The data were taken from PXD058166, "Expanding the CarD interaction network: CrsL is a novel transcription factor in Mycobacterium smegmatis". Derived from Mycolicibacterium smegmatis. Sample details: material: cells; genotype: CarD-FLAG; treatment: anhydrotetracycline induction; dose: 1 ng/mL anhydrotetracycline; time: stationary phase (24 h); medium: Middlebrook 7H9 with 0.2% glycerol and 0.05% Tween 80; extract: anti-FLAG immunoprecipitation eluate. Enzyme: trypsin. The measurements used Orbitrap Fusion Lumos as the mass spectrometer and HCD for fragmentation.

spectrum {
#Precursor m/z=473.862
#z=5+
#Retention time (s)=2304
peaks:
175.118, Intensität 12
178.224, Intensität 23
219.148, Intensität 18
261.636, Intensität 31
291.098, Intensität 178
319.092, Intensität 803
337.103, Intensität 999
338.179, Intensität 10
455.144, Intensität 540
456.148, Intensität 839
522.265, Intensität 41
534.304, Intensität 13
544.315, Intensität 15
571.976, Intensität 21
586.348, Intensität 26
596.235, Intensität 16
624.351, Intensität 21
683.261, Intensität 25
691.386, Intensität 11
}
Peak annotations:
175.118 y1
338.179 y2
522.265 y4
261.636 y4^2
Shortlist: {"QLVSHGHFLVNGVKVDIPSYR": "low"}